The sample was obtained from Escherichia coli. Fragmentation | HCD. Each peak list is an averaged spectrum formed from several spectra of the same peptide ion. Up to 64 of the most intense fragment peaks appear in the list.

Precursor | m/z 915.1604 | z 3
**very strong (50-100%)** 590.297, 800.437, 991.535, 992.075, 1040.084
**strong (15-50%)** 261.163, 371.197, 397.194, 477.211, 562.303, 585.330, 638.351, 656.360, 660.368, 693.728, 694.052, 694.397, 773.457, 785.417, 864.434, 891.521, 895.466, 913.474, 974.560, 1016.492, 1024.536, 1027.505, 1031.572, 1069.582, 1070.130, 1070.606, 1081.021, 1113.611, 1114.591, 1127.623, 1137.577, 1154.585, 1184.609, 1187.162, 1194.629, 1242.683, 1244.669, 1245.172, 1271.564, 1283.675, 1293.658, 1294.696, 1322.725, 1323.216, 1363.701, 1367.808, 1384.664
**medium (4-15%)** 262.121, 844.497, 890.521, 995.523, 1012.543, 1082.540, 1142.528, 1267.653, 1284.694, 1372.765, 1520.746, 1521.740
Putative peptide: VGVDFFPSDVGQKPVDIVNAALKEAK
Est. probability: 90%
Modified residues: none
Calculated monoisotopic mass: 2742.4592 Da
Intensity explained: 31%
Bonds covered: 9 of 25
Protein match: Signal recognition particle protein (ffh, P0AGD7)
Position in protein: 155-180
Order not fixed by the main ion series: G2-V3, S8-D9, V10-K13, P14-V18, N19-K26
Fragment ions: 1040.084 [y20²⁺], 991.535 [y19²⁺], 1245.172 [y23²⁺ isotope], 1323.216 [y25²⁺ isotope], 1367.808 [y13], 1244.669 [y23²⁺], 1113.611 [y21²⁺], 371.197 [b4], 1069.582 [b21-H2O²⁺], 1322.725 [y25²⁺], 638.351 [internal PVDIVN], 1031.572 [y20-NH3²⁺], 1187.162 [y22²⁺], 844.497 [y8], 890.521 [y17²⁺]